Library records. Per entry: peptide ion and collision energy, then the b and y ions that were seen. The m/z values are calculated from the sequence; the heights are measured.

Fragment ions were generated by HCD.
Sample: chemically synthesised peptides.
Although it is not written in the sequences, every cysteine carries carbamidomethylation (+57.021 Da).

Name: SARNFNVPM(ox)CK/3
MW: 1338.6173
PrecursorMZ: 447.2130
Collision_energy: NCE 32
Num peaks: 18
147.113 84 y1
159.076 39 b2
276.119 192 y4²⁺
288.648 20 b5²⁺
307.143 376 y2
315.178 42 b3
345.670 97 b6²⁺
395.204 41 b7²⁺
429.220 150 b4
443.730 6 b8²⁺
454.179 181 y3
551.232 999 y4
576.289 276 b5
591.281 9 y9²⁺
650.300 37 y5
690.332 882 b6
764.343 6 y6
789.400 36 b7

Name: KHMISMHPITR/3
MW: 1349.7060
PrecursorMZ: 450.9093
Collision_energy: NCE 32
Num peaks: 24
175.119 120 y1
199.104 8 b3²⁺
243.655 301 y4²⁺
266.161 45 b2
276.167 99 y2
312.185 85 y5²⁺
377.705 15 y6²⁺
389.251 144 y3
397.202 26 b3
421.221 78 y7²⁺
433.212 53 b7²⁺
477.763 71 y8²⁺
486.303 999 y4
510.286 5 b4
543.283 104 y9²⁺
597.318 15 b5
611.813 100 y10²⁺
623.362 128 y5
728.358 44 b6
754.403 98 y6
841.435 205 y7
865.417 21 b7
954.519 124 y8
1085.559 49 y9

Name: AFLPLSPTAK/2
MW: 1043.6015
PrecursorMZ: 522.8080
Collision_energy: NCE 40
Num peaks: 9
147.113 529 y1
218.150 137 y2
219.113 999 b2
357.213 442 y7²⁺
416.250 655 y4
503.282 587 y5
616.366 245 y6
713.419 729 y7
826.503 108 y8

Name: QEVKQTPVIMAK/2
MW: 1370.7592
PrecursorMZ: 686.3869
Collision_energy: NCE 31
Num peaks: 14
147.113 999 y1
218.150 932 y2
258.108 615 b2
349.190 967 y3
357.177 302 b3
406.219 176 b7²⁺
462.274 317 y4
508.302 240 y9²⁺
512.295 248 b9²⁺
658.396 735 y6
759.443 796 y7
887.502 699 y8
1015.597 624 y9
1114.665 424 y10

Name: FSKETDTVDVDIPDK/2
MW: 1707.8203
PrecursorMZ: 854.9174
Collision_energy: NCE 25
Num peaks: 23
147.113 96 y1
359.193 999 y3
363.203 80 b3
472.277 423 y4
492.245 217 b4
587.304 140 y5
593.293 90 b5
686.372 111 y6
708.320 181 b6
737.867 472 y13²⁺
781.383 136 y14²⁺
801.399 153 y7
809.368 71 b7
900.467 98 y8
908.436 112 b8
1001.515 225 y9
1023.463 88 b9
1116.542 199 y10
1122.531 76 b10
1217.590 306 y11
1237.558 305 b11
1346.632 212 y12
1350.642 423 b12

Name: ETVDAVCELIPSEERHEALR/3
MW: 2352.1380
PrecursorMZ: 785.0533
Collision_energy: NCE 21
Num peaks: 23
231.098 77 b2
330.166 29 b3
445.193 39 b4
455.746 15 y7²⁺
516.230 99 b5
520.268 6 y8²⁺
563.784 12 y9²⁺
612.310 748 y10²⁺
615.298 84 b6
668.852 235 y11²⁺
725.394 151 y12²⁺
775.329 20 b7
789.915 183 y13²⁺
869.931 999 y14²⁺
904.372 15 b8
910.485 10 y7
919.465 442 y15²⁺
954.983 188 y16²⁺
1012.497 366 y17²⁺
1017.456 27 b9
1062.031 155 y18²⁺
1112.555 55 y19²⁺
1130.540 38 b10